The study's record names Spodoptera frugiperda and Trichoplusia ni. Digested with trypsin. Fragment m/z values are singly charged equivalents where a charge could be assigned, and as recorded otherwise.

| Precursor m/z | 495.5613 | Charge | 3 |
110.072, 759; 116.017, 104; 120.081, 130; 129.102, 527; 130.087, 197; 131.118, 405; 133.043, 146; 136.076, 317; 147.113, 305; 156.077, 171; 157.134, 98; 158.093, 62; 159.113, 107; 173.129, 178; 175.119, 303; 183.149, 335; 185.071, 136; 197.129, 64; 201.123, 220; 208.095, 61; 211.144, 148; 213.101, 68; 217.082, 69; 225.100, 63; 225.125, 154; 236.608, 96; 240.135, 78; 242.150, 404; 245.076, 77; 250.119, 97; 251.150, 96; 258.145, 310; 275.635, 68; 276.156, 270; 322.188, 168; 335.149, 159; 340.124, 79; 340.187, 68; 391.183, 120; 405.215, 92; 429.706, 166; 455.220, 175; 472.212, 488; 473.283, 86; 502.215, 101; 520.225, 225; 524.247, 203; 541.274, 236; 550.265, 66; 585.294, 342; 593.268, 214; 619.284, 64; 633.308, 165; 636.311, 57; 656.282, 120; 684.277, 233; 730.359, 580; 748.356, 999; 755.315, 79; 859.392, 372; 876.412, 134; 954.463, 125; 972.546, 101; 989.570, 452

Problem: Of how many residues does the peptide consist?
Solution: Residues: 13.

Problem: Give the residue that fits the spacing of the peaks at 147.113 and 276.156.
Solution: Between the peaks lies a gap of 129.043, matching glutamate (E), for which the residue mass is 129.043.

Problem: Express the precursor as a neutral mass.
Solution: The m/z less the proton mass (1.00728), all multiplied by 3, is 1483.662 Da.

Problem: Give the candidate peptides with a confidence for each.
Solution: ALHSDC[Carbamidomethyl]APIEDEK
ID confidence: confident, 99%

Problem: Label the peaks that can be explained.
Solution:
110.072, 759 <immonium H>; 116.017, 104 <n/a>; 120.081, 130 <n/a>; 129.102, 527 <y_1-H2O>; 130.087, 197 <y_1-NH3>; 131.118, 405 <n/a>; 133.043, 146 <immonium C(cam)>; 136.076, 317 <n/a>; 147.113, 305 <y_1>; 156.077, 171 <n/a>; 157.134, 98 <a_2>; 158.093, 62 <n/a>; 159.113, 107 <n/a>; 173.129, 178 <n/a>; 175.119, 303 <n/a>; 183.149, 335 <n/a>; 185.071, 136 <n/a>; 197.129, 64 <n/a>; 201.123, 220 <n/a>; 208.095, 61 <n/a>; 211.144, 148 <n/a>; 213.101, 68 <n/a>; 217.082, 69 <n/a>; 225.100, 63 <n/a>; 225.125, 154 <n/a>; 236.608, 96 <n/a>; 240.135, 78 <n/a>; 242.150, 404 <n/a>; 245.076, 77 <n/a>; 250.119, 97 <n/a>; 251.150, 96 <n/a>; 258.145, 310 <y_2-H2O>; 275.635, 68 <n/a>; 276.156, 270 <y_2>; 322.188, 168 <b_3>; 335.149, 159 <n/a>; 340.124, 79 <HSD internal>; 340.187, 68 <PIE internal>; 391.183, 120 <y_3>; 405.215, 92 <n/a>; 429.706, 166 <n/a>; 455.220, 175 <n/a>; 472.212, 488 <y_8-H2O^2+>; 473.283, 86 <n/a>; 502.215, 101 <y_4-H2O>; 520.225, 225 <y_4>; 524.247, 203 <b_5>; 541.274, 236 <n/a>; 550.265, 66 <n/a>; 585.294, 342 <n/a>; 593.268, 214 <n/a>; 619.284, 64 <n/a>; 633.308, 165 <y_5>; 636.311, 57 <n/a>; 656.282, 120 <a_6>; 684.277, 233 <b_6>; 730.359, 580 <y_6>; 748.356, 999 <n/a>; 755.315, 79 <b_7>; 859.392, 372 <n/a>; 876.412, 134 <n/a>; 954.463, 125 <n/a>; 972.546, 101 <n/a>; 989.570, 452 <n/a>

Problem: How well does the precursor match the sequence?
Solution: +0.5 ppm, based on a calculated m/z of 495.5610.

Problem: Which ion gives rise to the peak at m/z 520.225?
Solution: The peak at m/z 520.225 comes from y_4, that is, the last 4 residues (EDEK), charge 1+.

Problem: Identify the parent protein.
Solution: SFRICE_005175 (SFRICE_005175, A0A2H1WQT2, Spodoptera frugiperda), residues 368 to 380 (not unique: other genes encoding it, 1).

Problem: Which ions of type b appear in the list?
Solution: b3, b5, b6 and b7.